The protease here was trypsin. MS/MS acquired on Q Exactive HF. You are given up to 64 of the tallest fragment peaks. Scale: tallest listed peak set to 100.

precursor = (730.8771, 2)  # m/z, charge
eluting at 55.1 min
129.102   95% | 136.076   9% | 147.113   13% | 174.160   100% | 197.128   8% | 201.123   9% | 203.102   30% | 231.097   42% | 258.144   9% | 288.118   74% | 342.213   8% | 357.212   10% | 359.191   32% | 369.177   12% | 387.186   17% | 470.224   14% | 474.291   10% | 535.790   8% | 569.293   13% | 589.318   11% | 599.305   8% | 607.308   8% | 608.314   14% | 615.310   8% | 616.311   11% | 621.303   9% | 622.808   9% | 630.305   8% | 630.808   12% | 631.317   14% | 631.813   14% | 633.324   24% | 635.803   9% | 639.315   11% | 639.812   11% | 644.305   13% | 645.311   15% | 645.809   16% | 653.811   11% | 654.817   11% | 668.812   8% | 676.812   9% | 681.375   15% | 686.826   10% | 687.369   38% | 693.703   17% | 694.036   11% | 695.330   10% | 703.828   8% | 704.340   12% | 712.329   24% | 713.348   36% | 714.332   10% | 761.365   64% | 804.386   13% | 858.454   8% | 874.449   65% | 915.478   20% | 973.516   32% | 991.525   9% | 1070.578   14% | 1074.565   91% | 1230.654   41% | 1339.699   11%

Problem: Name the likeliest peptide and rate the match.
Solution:
  TEGVTVLGDDVEVK | 99%

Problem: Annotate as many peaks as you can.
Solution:
129.102 y1-H2O
147.113 y1
201.123 internal VT
203.102 a2
231.097 b2
258.144 internal GVT
288.118 b3
357.212 y3-H2O
359.191 a4
369.177 b4-H2O
387.186 b4
470.224 b5-H2O
474.291 y4
569.293 b6-H2O
589.318 y5
704.340 y6
761.365 y7
874.449 y8
973.516 y9
1074.565 y10
1230.654 y12

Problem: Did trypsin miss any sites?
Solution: Zero.